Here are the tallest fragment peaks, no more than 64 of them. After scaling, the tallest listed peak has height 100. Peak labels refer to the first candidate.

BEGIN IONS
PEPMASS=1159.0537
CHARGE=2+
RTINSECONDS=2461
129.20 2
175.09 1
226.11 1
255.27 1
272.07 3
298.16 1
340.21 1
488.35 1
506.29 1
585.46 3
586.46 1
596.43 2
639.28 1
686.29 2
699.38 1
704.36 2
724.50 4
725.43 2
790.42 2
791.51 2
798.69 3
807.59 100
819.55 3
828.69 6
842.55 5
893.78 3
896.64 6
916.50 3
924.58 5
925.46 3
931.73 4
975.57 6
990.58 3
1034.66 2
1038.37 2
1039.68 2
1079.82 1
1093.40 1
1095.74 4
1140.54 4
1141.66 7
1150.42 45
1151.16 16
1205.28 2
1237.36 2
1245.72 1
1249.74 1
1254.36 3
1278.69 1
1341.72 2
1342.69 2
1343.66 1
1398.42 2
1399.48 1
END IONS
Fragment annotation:
272.07: y(2)
807.59: y(14)^2
819.55: y(7)
975.57: y(8)
1150.42: precursor-18^2
Best hit: QSQSTGDPQGLQDRPSCFIPR
Reliability: high, 90%
Modifications: none
Calculated monoisotopic mass: 2316.0917 Da
Precursor mass error: +0.5 ppm
Intensity explained: 55%
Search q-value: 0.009
Source protein: Protein Shroom2 (Shroom2, A2ALU4)
Taxon: Mus musculus
Observed mass: 2316.093 Da
Residues the ladder does not order: Q1-D7, P8-D13, P15-I19, P20-R21

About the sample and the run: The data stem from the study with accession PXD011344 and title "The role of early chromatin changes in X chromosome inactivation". The sample analysed here came from Mus musculus. Experimental condition: strain: TX1072 female embryonic stem cell line or derived clone; material: embryonic stem cell nuclear extract; extract: anti-FLAG immunoprecipitation, on-bead digest. Protein cleavage by trypsin. Mass spectrometer: Orbitrap Fusion. Fragmentation method: HCD. Fragments were measured at unit resolution, so match them within 0.5 m/z.